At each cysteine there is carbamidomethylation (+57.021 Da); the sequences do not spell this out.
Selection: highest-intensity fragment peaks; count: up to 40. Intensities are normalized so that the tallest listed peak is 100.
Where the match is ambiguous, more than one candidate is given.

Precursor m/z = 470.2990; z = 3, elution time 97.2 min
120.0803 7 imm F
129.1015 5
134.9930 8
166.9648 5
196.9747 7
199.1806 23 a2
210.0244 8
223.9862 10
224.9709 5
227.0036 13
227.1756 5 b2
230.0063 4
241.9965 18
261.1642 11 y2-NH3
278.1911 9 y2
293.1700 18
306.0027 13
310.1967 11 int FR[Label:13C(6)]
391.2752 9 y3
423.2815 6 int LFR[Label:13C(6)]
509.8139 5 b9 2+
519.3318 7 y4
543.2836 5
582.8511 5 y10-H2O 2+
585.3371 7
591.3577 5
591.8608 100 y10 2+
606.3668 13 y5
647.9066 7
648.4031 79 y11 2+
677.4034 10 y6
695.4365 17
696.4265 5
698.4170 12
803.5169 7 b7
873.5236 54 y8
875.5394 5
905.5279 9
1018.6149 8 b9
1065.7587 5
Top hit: ILFR[Label:13C(6)]PVASQLPR[Label:13C(6)] (confidence 99%)
Theoretical neutral mass: 1407.8753 Da
Precursor mass error: -0.1 ppm
Bond coverage: 8 of 11
Source protein: Prohibitin 1 (PHB1, P35232)
Species: Homo sapiens
Order taken from the database: F3-R4, P5-V6, P11-R12

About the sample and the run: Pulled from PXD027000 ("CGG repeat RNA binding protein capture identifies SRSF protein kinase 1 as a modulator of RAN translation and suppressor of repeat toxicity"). Sample source (organism): Homo sapiens. The sample: strain: HEK293T; material: cells; extract: FLAG pull-down of PP7-tagged RNA. The digestion used trypsin. Fragmentation by HCD; spectra measured on Orbitrap Fusion.